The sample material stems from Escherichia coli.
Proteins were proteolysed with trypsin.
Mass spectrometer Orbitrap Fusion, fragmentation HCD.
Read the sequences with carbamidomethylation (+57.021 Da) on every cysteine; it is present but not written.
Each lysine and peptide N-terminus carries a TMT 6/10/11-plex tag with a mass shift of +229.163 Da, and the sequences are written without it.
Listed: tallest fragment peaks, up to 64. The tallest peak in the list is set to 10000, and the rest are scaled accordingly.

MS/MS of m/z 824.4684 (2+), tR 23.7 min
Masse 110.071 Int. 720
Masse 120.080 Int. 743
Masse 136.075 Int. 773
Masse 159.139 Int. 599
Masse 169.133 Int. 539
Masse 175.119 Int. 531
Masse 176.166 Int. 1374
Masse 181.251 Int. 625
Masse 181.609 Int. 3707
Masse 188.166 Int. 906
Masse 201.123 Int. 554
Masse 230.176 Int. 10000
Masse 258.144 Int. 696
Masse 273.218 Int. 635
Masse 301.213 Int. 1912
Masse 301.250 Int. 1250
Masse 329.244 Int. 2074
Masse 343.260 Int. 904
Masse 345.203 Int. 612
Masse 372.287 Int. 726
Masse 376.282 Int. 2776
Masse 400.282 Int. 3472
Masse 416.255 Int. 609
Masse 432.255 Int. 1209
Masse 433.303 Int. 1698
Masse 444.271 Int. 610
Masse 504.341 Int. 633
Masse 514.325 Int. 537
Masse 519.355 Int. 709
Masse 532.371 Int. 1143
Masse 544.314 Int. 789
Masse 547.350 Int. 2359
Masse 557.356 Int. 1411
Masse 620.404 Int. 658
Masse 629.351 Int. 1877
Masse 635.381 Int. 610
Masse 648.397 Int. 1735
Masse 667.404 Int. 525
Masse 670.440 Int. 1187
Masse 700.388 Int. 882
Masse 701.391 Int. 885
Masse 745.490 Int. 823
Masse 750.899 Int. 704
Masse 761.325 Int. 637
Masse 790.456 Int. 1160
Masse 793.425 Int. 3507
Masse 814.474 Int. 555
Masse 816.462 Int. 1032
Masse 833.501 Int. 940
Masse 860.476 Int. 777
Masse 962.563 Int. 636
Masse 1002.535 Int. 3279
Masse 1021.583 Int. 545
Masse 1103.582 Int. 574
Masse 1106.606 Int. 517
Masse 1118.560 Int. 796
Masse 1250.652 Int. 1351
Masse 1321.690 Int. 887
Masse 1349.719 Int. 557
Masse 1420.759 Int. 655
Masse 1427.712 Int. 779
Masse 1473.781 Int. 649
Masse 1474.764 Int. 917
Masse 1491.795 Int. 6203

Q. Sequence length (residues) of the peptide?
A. Its length is 11 residues.

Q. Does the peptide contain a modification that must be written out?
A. No, there is none to report.

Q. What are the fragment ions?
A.
- 273.22: a1
- 301.21: b1
- 372.29: a2
- 376.28: y1
- 400.28: b2
- 504.34: y2
- 514.33: b3
- 629.35: b4
- 635.38: y3
- 700.39: b5

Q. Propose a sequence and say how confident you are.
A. {"AVNDAIAEMQK": "secure"}

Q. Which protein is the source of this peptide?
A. L-cystine-binding protein TcyJ (tcyJ, P0AEM9), residues 238 to 248.

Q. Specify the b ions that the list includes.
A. b1, b2, b3, b4 and b5.

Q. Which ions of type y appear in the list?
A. y1, y2 and y3.